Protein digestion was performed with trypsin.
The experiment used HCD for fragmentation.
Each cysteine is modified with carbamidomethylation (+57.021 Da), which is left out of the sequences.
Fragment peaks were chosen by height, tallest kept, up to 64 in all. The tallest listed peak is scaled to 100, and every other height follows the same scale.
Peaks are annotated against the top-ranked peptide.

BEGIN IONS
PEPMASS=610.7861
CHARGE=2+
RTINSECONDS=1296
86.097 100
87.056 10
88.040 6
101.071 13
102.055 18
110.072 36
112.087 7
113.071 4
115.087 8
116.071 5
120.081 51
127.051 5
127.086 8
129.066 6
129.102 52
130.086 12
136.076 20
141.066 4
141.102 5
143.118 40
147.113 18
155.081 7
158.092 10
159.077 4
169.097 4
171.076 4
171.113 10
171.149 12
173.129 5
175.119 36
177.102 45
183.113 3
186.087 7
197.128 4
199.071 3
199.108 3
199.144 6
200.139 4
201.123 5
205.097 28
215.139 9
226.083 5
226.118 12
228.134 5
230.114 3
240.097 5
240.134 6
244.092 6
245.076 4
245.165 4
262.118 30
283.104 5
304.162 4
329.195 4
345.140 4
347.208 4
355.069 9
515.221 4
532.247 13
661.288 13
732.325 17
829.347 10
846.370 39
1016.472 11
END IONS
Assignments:
  86.10 imm. L/I
  87.06 imm. N
  102.06 imm. E
  112.09 imm. R-NH3
  120.08 imm. F
  143.12 internal-GI-CO
  158.09 y(1)-NH3+
  171.11 internal-GI
  175.12 y(1)+
  177.10 a(2)+
  186.09 internal-NA
  200.14 internal-IN-CO
  205.10 b(2)+
  226.08 internal-EN-H2O
  228.13 internal-IN
  244.09 internal-EN
  262.12 b(3)+
  304.16 y(2)+
  515.22 y(4)-NH3+
  532.25 y(4)+
  661.29 y(5)+
  732.33 y(6)+
  829.35 y(7)-NH3+
  846.37 y(7)+
  1016.47 y(9)+
Top candidate: GFGINAENNER
Confidence: 0.99
Elemental formula: C50H77N17O19 | Theoretical neutral mass: 1219.5582 Da | Matched intensity: 61% | Bond coverage: 8 of 10 | Neutral mass: 1219.558 Da | Peptide ends: one end was not made by the enzyme